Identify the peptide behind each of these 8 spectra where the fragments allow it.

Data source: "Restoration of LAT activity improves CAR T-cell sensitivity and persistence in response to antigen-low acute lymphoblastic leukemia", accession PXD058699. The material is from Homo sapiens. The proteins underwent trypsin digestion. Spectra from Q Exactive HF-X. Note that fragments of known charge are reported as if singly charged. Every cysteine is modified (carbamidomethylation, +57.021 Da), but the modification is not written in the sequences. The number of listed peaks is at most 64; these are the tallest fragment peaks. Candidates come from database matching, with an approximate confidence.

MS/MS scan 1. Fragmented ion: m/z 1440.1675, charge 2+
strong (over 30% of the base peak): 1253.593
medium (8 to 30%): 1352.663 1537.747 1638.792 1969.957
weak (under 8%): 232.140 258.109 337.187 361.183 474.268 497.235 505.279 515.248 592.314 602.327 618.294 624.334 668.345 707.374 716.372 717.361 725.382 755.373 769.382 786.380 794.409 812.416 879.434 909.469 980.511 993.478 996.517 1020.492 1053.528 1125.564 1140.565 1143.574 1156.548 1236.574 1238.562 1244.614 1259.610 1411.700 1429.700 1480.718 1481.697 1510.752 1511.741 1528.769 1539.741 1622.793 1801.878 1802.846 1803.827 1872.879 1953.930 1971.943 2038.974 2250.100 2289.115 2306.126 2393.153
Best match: TSSISGPLS(+79.97)PAYTGQVPYNYNQLEGR 90%
Modifications: phosphorylation on S9
Bonds covered: 15 of 25
Taxon: Homo sapiens
Fragment matches: 232.140 is y2 +GR; 361.183 is y3 +E; 474.268 is y4 +L; 602.327 is y5 +Q; 716.372 is y6 +N; 879.434 is y7 +Y; 993.478 is y8 +N; 1156.548 is y9 +Y; 1253.593 is y10 +P; 1352.663 is y11 +V; 1480.718 is y12 +Q; 1537.747 is y13 +G; 769.382 is y13^2+; 1638.792 is y14 +T; 1872.879 is y16 +AY; 1969.957 is y17 +P; 1236.574 is y10-17; 2038.974 is y18-98; 2306.126 is y21-98; 2393.153 is y22-98; 258.109 is b3-18; 515.248 is b6-18; 725.382 is b8-18; 812.416 is b9-98; 909.469 is b10-98; 980.511 is b11-98; 1143.574 is b12-98; 1244.614 is b13-98; 1429.700 is b15-98; 1528.769 is b16-98; 618.294 is internal PAYTGQ

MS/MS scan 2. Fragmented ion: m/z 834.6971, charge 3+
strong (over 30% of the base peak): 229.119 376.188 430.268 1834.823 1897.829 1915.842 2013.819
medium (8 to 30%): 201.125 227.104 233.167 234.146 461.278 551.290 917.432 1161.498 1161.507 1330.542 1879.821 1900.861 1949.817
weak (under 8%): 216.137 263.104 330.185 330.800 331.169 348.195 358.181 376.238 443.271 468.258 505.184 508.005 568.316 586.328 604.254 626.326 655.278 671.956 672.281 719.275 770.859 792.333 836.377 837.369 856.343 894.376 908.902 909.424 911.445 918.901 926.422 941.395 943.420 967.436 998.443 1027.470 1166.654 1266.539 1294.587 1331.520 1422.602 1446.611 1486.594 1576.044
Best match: LDFLPEM(+15.99)MVDHCSLNSS(+79.97)PVSK 50%; LDFLPEM(+15.99)MVDHCSLNS(+79.97)SPVSK 20%; LDFLPEMM(+15.99)VDHCS(+79.97)LNSSPVSK 10%; LDFLPEM(+15.99)MVDHCS(+79.97)LNSSPVSK 10%
Taxon: Homo sapiens
Fragment matches (best match): 234.146 is y2 +SK; 430.268 is y4 +PV; 2013.819 is y17; 229.119 is b2 +LD; 376.188 is b3 +F; 586.328 is b5 +LP; 216.137 is y2-18; 1915.842 is y17-98; 1949.817 is y17-64; 358.181 is b3-18; 568.316 is b5-18; 201.125 is a2; 348.195 is a3; 227.104 is internal PE; 263.104 is internal DF; 604.254 is internal PEM(+15.99)MV; 719.275 is internal PEM(+15.99)MVD

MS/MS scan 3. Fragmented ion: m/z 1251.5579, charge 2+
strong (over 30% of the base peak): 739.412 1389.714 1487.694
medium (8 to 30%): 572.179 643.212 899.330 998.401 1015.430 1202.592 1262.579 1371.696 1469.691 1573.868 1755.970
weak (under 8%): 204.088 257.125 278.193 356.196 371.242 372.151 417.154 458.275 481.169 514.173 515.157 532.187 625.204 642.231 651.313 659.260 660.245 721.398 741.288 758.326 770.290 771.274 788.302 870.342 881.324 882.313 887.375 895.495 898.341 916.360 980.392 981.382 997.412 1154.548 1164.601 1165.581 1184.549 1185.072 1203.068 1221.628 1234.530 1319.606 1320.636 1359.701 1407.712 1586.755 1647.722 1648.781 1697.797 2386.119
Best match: QENCGAQQVPAGPGTST(+79.97)PPSSPVR 60%; QENCGAQQVPAGPGTS(+79.97)TPPSSPVR 20%; QENCGAQQVPAGPGT(+79.97)STPPSSPVR 10%
Taxon: Homo sapiens
Fragment matches (best match): 371.242 is y3 +PVR; 458.275 is y4 +S; 739.412 is y7 +PPS; 1262.579 is y12; 1319.606 is y13 +G; 1487.694 is y15 +PA; 1586.755 is y16 +V; 372.151 is b3 +QEN; 532.187 is b4 +C; 660.245 is b6 +GA; 788.302 is b7 +Q; 916.360 is b8 +Q; 1015.430 is b9 +V; 721.398 is y7-18; 1164.601 is y12-98; 1221.628 is y13-98; 1389.714 is y15-98; 1469.691 is y15-18; 1697.797 is y17-17; 514.173 is b4-18; 515.157 is b4-17; 572.179 is b5-17; 642.231 is b6-18; 643.212 is b6-17; 770.290 is b7-18; 771.274 is b7-17; 898.341 is b8-18; 899.330 is b8-17; 997.412 is b9-18; 998.401 is b9-17; 257.125 is internal QQ; 356.196 is internal QQV; 417.154 is internal CGAQ

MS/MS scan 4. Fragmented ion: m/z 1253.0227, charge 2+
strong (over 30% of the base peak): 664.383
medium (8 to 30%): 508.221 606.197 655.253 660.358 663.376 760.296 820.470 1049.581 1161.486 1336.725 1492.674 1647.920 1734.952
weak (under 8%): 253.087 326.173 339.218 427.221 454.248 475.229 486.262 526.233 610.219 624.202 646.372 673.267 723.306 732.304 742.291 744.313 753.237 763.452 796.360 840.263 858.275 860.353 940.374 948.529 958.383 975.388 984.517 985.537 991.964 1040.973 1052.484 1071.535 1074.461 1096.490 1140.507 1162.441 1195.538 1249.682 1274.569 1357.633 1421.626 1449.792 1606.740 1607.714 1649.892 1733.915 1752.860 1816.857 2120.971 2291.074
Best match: GISS(+79.97)PS(+79.97)PINAFLSVDHLGGGGESM(+15.99) 75%; GIS(+79.97)SPS(+79.97)PINAFLSVDHLGGGGESM(+15.99) 20%
Taxon: Homo sapiens
Fragment matches (best match): 253.087 is y2 +SM(+15.99); 610.219 is y7; 723.306 is y8 +L; 860.353 is y9 +H; 975.388 is y10 +D; 1074.461 is y11 +V; 1161.486 is y12 +S; 1274.569 is y13 +L; 1421.626 is y14 +F; 1492.674 is y15 +A; 1606.740 is y16 +N; 1816.857 is y18 +PI; 1040.973 is y20^2+ +PS(+79.97); 796.360 is y9-64; 1752.860 is y18-64; 991.964 is y20-98^2+

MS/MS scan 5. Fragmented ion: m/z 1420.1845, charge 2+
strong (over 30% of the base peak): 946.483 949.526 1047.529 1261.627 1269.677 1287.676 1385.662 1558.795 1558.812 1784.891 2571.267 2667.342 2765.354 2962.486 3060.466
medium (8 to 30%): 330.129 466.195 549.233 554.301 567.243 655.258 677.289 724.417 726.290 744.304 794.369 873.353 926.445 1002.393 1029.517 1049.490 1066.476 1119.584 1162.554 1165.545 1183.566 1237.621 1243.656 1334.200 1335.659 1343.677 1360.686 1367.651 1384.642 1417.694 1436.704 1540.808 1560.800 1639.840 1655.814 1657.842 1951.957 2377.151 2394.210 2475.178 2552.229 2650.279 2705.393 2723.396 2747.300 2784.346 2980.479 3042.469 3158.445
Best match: T(+79.97)ALPLHLMQQQIMAVAGLDSS(+79.97)KAQK 35%; T(+79.97)ALPLHLMQQQIMAVAGLDS(+79.97)SKAQK 25%; anything else 40%
Fragment matches (best match): 1183.566 is y11; 1385.662 is y13 +MA; 2377.151 is y21; 1237.621 is y22^2+ +P; 1066.476 is y10-18; 1165.545 is y11-18; 1287.676 is y13-98; 1367.651 is y13-18; 1243.656 is b11-98; 1436.704 is b12-18; 1558.812 is b14-98; 1047.529 is b19-18^2+

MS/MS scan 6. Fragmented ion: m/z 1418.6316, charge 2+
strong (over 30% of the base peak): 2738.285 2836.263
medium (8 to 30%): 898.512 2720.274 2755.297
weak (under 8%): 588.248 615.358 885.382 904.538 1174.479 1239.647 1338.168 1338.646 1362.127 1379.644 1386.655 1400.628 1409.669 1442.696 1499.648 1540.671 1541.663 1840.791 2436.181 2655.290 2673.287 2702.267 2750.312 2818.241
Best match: (+42.01)-MEERPAETNANVDNSAS(+79.97)PSVAQLAGR 55%; anything else 45%
Fragment matches: 615.358 is y6; 898.512 is y9 +PSV; 588.248 is b4; 885.382 is b7 +PAE; 1499.648 is b13; 1239.647 is y13-98; 2436.181 is y24-98; 1840.791 is b17-98; 2836.263 is parent

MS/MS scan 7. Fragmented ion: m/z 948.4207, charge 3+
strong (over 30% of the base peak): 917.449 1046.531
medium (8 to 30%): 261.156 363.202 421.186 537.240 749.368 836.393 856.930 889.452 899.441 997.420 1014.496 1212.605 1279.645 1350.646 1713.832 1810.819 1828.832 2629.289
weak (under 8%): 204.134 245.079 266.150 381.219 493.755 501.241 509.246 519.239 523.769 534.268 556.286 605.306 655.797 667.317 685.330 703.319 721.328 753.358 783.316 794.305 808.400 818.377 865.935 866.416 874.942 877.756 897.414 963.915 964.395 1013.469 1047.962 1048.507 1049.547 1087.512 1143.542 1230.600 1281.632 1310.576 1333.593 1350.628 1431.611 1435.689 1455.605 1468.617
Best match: GGPTSHPSPVPPPASS(+79.97)PS(+79.97)PLSGSALCGGK 85%; GGPTSHPSPVPPPAS(+79.97)SPS(+79.97)PLSGSALCGGK 15%
Modifications: phosphorylation on S16 and phosphorylation on S18
Bonds covered: 16 of 28
Taxon: Homo sapiens
Fragment matches (best match): 204.134 is y2 +GK; 261.156 is y3 +G; 421.186 is y4 +C; 534.268 is y5 +L; 605.306 is y6 +A; 749.368 is y8 +GS; 836.393 is y9 +S; 1046.531 is y11 +PL; 523.769 is y11^2+; 1310.576 is y13 +PS(+79.97); 655.797 is y13^2+; 963.915 is y19^2+; 537.240 is b6; 721.328 is b8 +PS; 818.377 is b9 +P; 917.449 is b10 +V; 1014.496 is b11 +P; 556.286 is b12^2+ +P; 1279.645 is b14 +PA; 1047.962 is b21^2+; 1212.605 is y13-98; 1828.832 is y19-98; 519.239 is b6-18; 703.319 is b8-18; 899.441 is b10-18; 1435.689 is b16-98; 509.246 is a6; 889.452 is a10; 266.150 is internal PPA; 363.202 is internal PPPA

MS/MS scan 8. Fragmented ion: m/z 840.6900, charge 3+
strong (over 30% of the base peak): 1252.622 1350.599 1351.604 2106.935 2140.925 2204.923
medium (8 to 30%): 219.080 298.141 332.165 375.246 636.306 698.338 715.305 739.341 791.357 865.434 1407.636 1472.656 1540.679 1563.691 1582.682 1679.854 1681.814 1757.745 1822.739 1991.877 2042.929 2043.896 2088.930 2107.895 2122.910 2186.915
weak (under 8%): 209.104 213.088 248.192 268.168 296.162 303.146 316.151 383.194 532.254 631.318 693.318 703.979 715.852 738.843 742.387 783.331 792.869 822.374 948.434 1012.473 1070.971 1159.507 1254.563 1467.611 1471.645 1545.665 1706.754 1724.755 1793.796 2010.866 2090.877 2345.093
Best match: LSDPPTSPSS(+79.97)PSQM(+15.99)M(+15.99)PHVQTHF 85%; LSDPPTSPS(+79.97)SPSQM(+15.99)M(+15.99)PHVQTHF 10%
Modifications: phosphorylation on S10, oxidation on M14 and oxidation on M15
Bonds covered: 9 of 21
Taxon: Homo sapiens
Fragment matches (best match): 303.146 is y2 +HF; 532.254 is y4 +QT; 631.318 is y5 +V; 865.434 is y7 +PH; 1012.473 is y8 +M(+15.99); 1159.507 is y9 +M(+15.99); 1471.645 is y12 +PSQ; 1822.739 is y15 +PSS(+79.97); 2204.923 is y19; 316.151 is b3 +LSD; 698.338 is b7; 1540.679 is y13-98; 1724.755 is y15-98; 2106.935 is y19-98; 2140.925 is y19-64; 2186.915 is y19-18; 298.141 is b3-18; 296.162 is internal PPT; 383.194 is internal PPTS